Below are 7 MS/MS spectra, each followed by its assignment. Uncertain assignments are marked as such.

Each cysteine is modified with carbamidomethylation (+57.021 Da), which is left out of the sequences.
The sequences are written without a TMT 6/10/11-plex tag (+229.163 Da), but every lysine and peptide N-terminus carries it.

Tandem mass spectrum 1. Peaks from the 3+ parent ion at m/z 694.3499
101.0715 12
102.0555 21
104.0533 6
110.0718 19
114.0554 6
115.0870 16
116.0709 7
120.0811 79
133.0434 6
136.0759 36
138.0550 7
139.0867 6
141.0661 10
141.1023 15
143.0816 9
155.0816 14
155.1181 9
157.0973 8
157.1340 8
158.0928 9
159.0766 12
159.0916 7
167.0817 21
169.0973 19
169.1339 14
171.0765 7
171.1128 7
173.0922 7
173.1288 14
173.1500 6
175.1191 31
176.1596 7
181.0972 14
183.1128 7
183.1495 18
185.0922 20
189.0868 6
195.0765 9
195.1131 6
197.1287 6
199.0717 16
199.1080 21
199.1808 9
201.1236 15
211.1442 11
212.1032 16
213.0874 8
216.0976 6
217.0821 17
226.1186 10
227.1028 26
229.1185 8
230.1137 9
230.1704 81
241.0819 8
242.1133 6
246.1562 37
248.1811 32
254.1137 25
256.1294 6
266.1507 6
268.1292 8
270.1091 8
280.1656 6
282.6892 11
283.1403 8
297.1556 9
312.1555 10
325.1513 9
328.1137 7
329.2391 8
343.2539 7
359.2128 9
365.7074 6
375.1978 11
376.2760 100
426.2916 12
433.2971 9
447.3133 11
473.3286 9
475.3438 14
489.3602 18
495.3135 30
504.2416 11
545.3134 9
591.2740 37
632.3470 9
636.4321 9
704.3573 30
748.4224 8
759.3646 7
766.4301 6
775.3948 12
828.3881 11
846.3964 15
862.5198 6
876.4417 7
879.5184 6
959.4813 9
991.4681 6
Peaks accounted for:
102.0555 Imm-E
158.0928 y1-NH3
175.1191 y1
230.1704 whole tag
246.1562 y2
375.1978 y3
426.2916 b2
495.3135 b3-H3PO4
504.2416 y4
591.2740 y5
704.3573 y6
759.3646 b5-H2O
766.4301 b6-H3PO4
775.3948 y7
828.3881 y15^2+
846.3964 b6-H2O
876.4417 y8
879.5184 b7-H3PO4
959.4813 b7-H2O
991.4681 y9
Proposed peptide: PVS[Phospho]PSSLLDTAISEEAR
Conf.: secure
Other contenders: n/a
Intensity explained: 27%; Organism: Homo sapiens

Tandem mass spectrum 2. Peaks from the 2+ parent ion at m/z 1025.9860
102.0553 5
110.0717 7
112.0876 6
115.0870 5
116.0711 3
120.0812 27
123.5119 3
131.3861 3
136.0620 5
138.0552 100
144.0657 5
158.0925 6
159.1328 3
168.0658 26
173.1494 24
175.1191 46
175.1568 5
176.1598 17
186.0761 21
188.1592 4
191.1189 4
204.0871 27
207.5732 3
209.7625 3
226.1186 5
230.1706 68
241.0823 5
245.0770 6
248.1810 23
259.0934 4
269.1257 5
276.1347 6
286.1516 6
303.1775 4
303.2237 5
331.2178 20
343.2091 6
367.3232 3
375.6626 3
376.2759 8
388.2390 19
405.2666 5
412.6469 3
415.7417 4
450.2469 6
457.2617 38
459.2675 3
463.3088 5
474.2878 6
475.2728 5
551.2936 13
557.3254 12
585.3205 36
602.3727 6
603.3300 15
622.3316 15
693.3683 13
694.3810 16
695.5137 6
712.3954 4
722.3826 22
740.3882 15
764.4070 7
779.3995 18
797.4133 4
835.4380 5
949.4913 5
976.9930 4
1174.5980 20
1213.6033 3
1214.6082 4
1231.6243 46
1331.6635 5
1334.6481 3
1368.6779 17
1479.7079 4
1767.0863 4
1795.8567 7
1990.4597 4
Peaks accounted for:
110.0717 Imm-H
112.0876 Imm-R-NH3
120.0812 Imm-F
158.0925 y1-NH3
175.1191 y1
226.1186 PQ internal
230.1706 whole tag
276.1347 FQ internal
286.1516 y2-NH3
303.1775 y2
303.2237 a1
331.2178 b1
388.2390 b2
450.2469 y3
457.2617 b3-H3PO4
551.2936 y4
585.3205 b4-H3PO4
622.3316 y5
693.3683 y6
722.3826 b5-H3PO4
764.4070 y7
779.3995 b6-H3PO4
835.4380 y8
949.4913 y9
976.9930 precursor-H3PO4^2+
1174.5980 y11
1213.6033 y12-H2O
1214.6082 y12-H2O isotope
1231.6243 y12
1331.6635 b12-H3PO4
1368.6779 y13
1479.7079 y14-NH3
Proposed peptide: TGS[Phospho]QHGPQNAAAATFQR
Conf.: secure
Other contenders: n/a
Intensity explained: 53%; Organism: Homo sapiens

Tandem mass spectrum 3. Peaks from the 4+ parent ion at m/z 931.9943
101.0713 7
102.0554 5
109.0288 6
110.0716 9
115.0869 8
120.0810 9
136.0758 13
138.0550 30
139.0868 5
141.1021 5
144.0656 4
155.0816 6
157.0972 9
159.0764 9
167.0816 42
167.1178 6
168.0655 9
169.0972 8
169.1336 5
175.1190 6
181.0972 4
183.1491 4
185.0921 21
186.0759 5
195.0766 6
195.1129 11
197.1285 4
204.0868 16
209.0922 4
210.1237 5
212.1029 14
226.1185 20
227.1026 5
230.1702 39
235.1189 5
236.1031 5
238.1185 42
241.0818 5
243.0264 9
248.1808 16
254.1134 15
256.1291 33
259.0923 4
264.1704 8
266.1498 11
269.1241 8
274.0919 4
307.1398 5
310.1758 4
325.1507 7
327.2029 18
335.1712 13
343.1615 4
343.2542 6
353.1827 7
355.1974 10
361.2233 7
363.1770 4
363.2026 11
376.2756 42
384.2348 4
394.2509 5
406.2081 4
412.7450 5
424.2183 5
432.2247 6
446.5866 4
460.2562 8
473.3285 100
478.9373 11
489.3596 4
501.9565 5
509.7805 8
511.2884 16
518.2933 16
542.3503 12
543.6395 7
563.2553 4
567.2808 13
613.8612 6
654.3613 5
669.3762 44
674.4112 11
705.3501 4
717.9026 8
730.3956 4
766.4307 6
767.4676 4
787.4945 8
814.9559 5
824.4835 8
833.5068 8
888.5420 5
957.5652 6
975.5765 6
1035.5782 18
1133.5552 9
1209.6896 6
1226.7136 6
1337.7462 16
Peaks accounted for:
101.0713 Imm-Q
110.0716 Imm-H
230.1702 whole tag
238.1185 PAS-H2O internal
256.1291 PAS internal
266.1498 PPA internal
269.1241 PNG internal
343.1615 SASP internal
343.2542 b1
353.1827 PPAS internal
355.1974 PSAV internal
363.1770 PHQ internal
363.2026 PPPA internal
376.2756 y1
384.2348 y5-H3PO4^2+
412.7450 y6-H3PO4^2+
424.2183 y5-H2O^2+
460.2562 PPPPA internal
473.3285 y2
518.2933 y8-H3PO4^2+
542.3503 y3-H3PO4
567.2808 y8^2+
669.3762 b10^2+
674.4112 b4
717.9026 b11^2+
766.4307 b12^2+
767.4676 y5-H3PO4
787.4945 b5
814.9559 b13^2+
824.4835 y6-H3PO4
888.5420 b6
957.5652 b7-H2O
975.5765 b7
1035.5782 y8-H3PO4
1133.5552 y8
1209.6896 b9
1337.7462 b10
Proposed peptide: LMSLLTSPHQPPPPPPASASPSAVPNGPQS[Phospho]PK picked at isotope +2
Conf.: secure
Other contenders: n/a
Intensity explained: 51%; Organism: Homo sapiens

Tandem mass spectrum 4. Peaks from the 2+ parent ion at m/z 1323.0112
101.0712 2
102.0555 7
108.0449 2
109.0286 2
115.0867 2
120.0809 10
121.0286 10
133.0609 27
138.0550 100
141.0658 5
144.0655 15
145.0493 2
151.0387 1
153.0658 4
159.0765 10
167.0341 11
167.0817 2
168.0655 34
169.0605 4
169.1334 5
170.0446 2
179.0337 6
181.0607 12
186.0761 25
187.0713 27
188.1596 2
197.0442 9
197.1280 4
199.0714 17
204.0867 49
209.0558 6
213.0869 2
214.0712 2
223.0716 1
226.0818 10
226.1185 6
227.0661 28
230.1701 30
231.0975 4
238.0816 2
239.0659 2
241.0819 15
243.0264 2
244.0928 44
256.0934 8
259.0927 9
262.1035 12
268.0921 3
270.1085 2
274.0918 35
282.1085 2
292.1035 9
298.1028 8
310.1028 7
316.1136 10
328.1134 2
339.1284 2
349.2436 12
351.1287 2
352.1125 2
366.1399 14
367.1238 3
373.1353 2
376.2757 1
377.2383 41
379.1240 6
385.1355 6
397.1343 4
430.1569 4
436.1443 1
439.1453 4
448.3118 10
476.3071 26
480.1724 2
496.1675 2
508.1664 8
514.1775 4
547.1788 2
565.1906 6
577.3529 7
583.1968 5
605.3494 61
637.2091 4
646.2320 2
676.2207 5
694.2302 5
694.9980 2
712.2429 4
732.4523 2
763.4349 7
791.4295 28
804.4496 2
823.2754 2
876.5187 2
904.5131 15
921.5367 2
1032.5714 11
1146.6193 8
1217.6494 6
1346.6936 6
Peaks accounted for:
101.0712 Imm-Q
102.0555 Imm-E
120.0809 Imm-F
133.0609 y1
230.1701 whole tag
244.0928 y2-H2O
262.1035 y2
298.1028 EGE-H2O internal
316.1136 EGE internal
349.2436 a1
373.1353 y3-H2O
377.2383 b1
430.1569 y4-H2O
448.3118 a2
476.3071 b2
577.3529 a3
605.3494 b3
646.2320 y6-H3PO4
763.4349 a4
791.4295 b4
876.5187 a5
904.5131 b5
1032.5714 b6
1146.6193 b7
1217.6494 b8
1346.6936 b9
Proposed peptide: FVEWLQNAEEES[Phospho]ES[Phospho]EGEEN picked at isotope +1
Conf.: secure
Other contenders: n/a
Intensity explained: 39%; Organism: Homo sapiens

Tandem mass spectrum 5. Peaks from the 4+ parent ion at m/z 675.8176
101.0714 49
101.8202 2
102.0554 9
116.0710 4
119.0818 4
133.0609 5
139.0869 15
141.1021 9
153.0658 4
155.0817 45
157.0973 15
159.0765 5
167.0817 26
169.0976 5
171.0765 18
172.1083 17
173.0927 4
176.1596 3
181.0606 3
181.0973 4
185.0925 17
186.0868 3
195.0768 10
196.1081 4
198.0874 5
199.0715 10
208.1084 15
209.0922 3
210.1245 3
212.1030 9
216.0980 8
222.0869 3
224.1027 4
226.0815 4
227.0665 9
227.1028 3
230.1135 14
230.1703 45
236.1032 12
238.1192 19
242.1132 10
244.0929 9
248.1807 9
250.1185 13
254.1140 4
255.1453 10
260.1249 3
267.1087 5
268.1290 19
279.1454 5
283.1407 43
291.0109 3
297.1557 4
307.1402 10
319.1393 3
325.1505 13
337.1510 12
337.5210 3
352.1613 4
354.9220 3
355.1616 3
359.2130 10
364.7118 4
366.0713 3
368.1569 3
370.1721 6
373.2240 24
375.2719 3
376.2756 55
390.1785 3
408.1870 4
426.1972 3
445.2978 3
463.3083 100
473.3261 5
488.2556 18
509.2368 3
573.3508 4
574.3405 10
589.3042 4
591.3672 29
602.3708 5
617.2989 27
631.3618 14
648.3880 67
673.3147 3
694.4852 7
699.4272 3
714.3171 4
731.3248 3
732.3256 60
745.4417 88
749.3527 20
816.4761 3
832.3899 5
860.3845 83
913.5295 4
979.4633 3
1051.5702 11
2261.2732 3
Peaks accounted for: -
Proposed peptide: unknown

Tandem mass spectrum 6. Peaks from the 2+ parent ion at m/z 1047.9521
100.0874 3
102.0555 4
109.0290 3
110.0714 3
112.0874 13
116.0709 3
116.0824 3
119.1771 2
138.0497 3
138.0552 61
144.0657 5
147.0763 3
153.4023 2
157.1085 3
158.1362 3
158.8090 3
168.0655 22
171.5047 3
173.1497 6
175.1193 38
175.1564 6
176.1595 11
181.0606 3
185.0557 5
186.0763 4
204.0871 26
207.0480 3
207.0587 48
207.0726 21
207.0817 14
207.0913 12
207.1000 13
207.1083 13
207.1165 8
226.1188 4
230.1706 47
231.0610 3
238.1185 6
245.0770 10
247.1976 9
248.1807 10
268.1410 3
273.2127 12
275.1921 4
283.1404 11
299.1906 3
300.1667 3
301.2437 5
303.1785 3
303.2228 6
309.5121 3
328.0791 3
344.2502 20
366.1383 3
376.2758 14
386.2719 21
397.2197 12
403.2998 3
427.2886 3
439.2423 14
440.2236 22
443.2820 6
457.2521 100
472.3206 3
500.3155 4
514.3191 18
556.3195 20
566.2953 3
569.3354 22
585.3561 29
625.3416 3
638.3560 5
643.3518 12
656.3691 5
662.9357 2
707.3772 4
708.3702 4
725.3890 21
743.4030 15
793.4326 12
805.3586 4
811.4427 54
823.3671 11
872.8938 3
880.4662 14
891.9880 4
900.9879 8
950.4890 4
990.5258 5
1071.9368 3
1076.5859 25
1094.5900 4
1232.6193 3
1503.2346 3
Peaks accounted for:
112.0874 Imm-R-NH3
157.1085 y1-H2O
175.1193 y1
230.1706 whole tag
283.1404 PGQ internal
303.1785 y2
386.2719 b1
397.2197 y8-H2O^2+
439.2423 y4-H2O
440.2236 y4-NH3
457.2521 y4
472.3206 a2
500.3155 b2
556.3195 y5
569.3354 b3-H3PO4
625.3416 y6-H2O
643.3518 y6
656.3691 b4-H3PO4
793.4326 y8-H2O
811.4427 y8
823.3671 b5-H3PO4
880.4662 y9-H3PO4
1076.5859 y11-H3PO4
Proposed peptide: RNS[Phospho]SS[Phospho]PVS[Phospho]PASVPGQR
Conf.: uncertain
Other contenders: RNSS[Phospho]S[Phospho]PVS[Phospho]PASVPGQR (outside chance)
The doubt is over which residue is modified.
Organism: Homo sapiens

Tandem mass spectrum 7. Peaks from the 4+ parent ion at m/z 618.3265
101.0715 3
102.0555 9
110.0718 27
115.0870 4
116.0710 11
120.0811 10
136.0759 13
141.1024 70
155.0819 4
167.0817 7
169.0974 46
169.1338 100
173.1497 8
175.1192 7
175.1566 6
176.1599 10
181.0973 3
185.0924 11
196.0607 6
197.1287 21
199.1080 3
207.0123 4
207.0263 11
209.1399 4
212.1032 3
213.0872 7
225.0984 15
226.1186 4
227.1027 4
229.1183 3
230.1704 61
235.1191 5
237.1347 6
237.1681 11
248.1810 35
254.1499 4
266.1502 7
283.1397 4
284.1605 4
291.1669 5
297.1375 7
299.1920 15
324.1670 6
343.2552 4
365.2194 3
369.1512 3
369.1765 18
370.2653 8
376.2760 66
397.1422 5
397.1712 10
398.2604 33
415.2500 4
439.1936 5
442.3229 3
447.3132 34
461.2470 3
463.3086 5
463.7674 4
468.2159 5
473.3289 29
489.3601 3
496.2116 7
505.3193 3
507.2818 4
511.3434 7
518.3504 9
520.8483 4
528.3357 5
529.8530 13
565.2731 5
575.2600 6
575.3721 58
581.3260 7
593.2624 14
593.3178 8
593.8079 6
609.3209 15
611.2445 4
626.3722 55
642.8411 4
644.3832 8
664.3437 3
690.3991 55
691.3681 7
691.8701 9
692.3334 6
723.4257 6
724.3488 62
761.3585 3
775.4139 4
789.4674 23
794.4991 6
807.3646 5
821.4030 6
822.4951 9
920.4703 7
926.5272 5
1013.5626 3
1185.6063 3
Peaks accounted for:
110.0718 Imm-H
141.1024 PA-CO internal
169.0974 PA internal
169.1338 PV-CO internal
185.0924 DP-CO internal
197.1287 PV internal
209.1399 HV-CO internal
213.0872 DP internal
225.0984 SH internal
229.1183 ID internal
230.1704 whole tag
237.1347 HV internal
254.1499 PVG internal
266.1502 PAP internal
324.1670 SHV internal
365.2194 PVPA internal
369.1765 a1
376.2760 y1
397.1422 GDSH internal
397.1712 b1
398.2604 b2-H3PO4
439.1936 DSHV internal
447.3132 y2
461.2470 y12^3+
463.7674 y7^2+
507.2818 y8^2+
511.3434 b3-H3PO4
518.3504 y3
575.3721 y4
581.3260 a3
593.2624 PVGDSH internal
609.3209 b3
626.3722 b4-H3PO4
642.8411 y11^2+
690.3991 y5
691.3681 y12^2+
691.8701 y12^2+ isotope
723.4257 b5-H3PO4
724.3488 b4
775.4139 y14^2+
789.4674 y6
821.4030 b5
822.4951 b6-H3PO4
920.4703 b6
926.5272 y7
1013.5626 y8
1185.6063 b9
Proposed peptide: S[Phospho]VIDPVPAPVGDSHVDGAAK picked at isotope +1
Conf.: secure
Other contenders: n/a
Intensity explained: 72%; Organism: Homo sapiens

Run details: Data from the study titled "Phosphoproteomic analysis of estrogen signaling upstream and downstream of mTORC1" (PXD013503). The sample was obtained from Homo sapiens. Instrument = Q Exactive.